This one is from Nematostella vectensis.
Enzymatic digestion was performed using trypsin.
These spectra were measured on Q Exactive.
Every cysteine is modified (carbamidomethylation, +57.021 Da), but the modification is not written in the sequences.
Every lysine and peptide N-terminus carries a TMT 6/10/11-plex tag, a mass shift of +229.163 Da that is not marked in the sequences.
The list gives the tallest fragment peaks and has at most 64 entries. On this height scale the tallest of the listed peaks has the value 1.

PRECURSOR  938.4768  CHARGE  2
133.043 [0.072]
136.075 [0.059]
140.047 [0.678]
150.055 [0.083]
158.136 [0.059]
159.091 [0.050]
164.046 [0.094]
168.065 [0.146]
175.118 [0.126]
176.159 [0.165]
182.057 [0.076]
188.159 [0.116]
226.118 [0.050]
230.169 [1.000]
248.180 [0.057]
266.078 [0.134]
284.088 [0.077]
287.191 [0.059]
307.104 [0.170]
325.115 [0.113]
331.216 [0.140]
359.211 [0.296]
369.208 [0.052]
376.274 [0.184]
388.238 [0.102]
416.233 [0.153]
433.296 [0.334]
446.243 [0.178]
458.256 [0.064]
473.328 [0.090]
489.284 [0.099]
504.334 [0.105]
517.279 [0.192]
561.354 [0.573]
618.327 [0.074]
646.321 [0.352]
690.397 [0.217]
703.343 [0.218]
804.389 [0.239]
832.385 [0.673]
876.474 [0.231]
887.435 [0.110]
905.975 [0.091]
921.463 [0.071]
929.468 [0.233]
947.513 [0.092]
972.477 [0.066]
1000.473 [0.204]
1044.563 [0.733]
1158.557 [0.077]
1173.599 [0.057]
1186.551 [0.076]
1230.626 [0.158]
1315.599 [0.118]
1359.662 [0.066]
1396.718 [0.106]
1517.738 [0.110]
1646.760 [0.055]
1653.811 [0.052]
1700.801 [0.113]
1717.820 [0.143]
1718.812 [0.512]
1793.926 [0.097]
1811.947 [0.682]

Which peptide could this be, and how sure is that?
ESAEGEPAWEGAGK
How sure: 0.99

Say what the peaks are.
376.274: y1+; 433.296: y2+; 504.334: y3+; 561.354: y4+; 690.397: y5+; 876.474: y6+; 947.513: y7+; 1044.563: y8+; 1173.599: y9+; 1230.626: y10+; 1359.662: y11+; 1517.738: y13+; 359.211: b1+; 446.243: b2+; 517.279: b3+; 646.321: b4+; 703.343: b5+; 832.385: b6+; 1000.473: b8+; 1186.551: b9+; 1315.599: b10+; 331.216: a1+; 489.284: a3+; 618.327: a4+; 804.389: a6+; 972.477: a8+; 1158.557: a9+; 929.468: precursor-H2O++; 159.091: Imm-W; 230.169: whole tag

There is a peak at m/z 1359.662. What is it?
Peak m/z 1359.662 -> y11+: the last 11 residues (EGEPAWEGAGK), charge 1+.

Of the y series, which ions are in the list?
y1, y2, y3, y4, y5, y6, y7, y8, y9, y10, y11 and y13.

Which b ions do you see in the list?
b1, b2, b3, b4, b5, b6, b8, b9 and b10.

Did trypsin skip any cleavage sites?
It has none.